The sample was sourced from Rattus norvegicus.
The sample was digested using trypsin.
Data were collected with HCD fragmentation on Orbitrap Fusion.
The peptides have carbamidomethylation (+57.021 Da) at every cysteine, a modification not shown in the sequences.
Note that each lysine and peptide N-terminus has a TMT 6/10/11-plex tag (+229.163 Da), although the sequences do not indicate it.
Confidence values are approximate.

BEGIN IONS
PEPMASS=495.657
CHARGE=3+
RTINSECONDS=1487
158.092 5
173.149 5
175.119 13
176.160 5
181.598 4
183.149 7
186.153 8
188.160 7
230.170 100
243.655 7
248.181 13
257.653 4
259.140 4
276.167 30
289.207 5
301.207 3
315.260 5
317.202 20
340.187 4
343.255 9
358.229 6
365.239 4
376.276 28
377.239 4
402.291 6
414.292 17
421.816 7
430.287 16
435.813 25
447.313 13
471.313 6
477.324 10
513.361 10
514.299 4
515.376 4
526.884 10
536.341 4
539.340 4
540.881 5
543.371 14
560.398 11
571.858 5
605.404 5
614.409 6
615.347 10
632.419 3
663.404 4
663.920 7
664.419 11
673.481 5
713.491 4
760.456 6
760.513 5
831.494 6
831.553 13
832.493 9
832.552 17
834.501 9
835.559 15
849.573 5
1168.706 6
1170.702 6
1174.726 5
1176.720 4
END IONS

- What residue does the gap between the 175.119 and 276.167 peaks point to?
  Gap of 101.048 observed, consistent with residue mass 101.048 for threonine (T).

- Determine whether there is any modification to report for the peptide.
  None to report.

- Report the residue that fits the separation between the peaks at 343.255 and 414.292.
  For a gap of 71.037, the match is alanine (A), with residue mass 71.037.

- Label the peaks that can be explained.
  230.170 whole tag | 276.167 y2 | 435.813 b4²⁺ | 414.292 b2 | 175.119 y1 | 615.347 y5 | 513.361 b3 | 343.255 b1 | 158.092 y1-NH3 | 571.858 y8²⁺ | 605.404 b7²⁺ | 315.260 a1 | 540.881 b6²⁺ | 259.140 y2-NH3 | 536.341 y7²⁺ | 340.187 int. PIE

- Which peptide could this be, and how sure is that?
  {"LAVKPIETR": "confident"}

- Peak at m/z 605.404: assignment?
  For m/z 605.404, the assignment is b7²⁺: the first 7 residues (LAVKPIE), charge 2+.

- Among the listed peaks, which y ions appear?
  y1, y2, y5, y7 and y8.

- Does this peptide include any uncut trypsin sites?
  The peptide contains none.